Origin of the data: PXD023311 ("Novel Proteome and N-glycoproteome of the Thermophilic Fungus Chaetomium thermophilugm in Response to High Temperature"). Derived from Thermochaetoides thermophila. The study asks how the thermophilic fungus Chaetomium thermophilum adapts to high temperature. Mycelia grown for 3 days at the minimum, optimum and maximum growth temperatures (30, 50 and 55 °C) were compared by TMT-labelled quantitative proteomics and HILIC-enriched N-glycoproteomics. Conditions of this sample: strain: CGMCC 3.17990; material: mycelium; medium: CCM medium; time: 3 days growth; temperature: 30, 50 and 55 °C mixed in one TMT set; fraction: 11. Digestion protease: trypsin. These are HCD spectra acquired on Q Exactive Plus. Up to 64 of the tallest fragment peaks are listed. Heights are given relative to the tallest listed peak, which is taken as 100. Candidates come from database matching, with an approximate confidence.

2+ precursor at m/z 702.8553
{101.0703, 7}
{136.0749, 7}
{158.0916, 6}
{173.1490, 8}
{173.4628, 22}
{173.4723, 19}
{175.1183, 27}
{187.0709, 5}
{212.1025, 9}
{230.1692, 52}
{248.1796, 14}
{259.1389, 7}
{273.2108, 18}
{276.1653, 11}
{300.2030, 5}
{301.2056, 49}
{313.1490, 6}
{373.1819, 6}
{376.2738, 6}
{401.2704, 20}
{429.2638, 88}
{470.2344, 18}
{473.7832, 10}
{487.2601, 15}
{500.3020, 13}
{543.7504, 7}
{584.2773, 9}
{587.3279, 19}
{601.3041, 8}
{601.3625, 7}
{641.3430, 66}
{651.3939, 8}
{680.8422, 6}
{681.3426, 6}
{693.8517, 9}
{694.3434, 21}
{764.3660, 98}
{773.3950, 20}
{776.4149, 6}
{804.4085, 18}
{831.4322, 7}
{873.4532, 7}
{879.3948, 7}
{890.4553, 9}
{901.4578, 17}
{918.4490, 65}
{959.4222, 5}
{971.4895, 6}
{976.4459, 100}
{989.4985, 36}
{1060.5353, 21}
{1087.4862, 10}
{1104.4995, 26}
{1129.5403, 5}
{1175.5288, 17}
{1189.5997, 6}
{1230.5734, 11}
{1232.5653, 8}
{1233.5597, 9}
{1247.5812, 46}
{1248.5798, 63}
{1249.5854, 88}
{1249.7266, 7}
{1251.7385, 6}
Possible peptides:
1) [+229.1629]-AQPDYNPNTR (99%)
PTMs: a TMT 6/10/11-plex tag on the N-terminus
Elemental formula: C57[13C]4H94N17[15N]O20
Explained intensity: 61%
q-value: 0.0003
From protein: 5'-3' exoribonuclease 1 (CTHT_0028500, G0S7R0)
Neutral mass: 1403.696 Da
Annotated peaks:
  101.0703 imm Q
  136.0749 imm Y
  158.0916 y1-NH3
  175.1183 y1
  212.1025 int NP
  230.1692 tag ion
  259.1389 y2-NH3
  273.2108 a1
  276.1653 y2
  301.2056 b1
  313.1490 int PNT
  373.1819 y3-NH3
  401.2704 a2
  429.2638 b2
  470.2344 y4-NH3
  487.2601 y4
  543.7504 y9-H2O^2
  584.2773 y5-NH3
  601.3041 y5
  641.3430 b4
  693.8517 precursor-H2O^2
  694.3434 precursor-NH3^2
  764.3660 y6
  776.4149 a5
  804.4085 b5
  879.3948 y7
  890.4553 a6
  918.4490 b6
  959.4222 y8-NH3
  976.4459 y8
  1087.4862 y9-NH3
  1104.4995 y9
  1129.5403 b8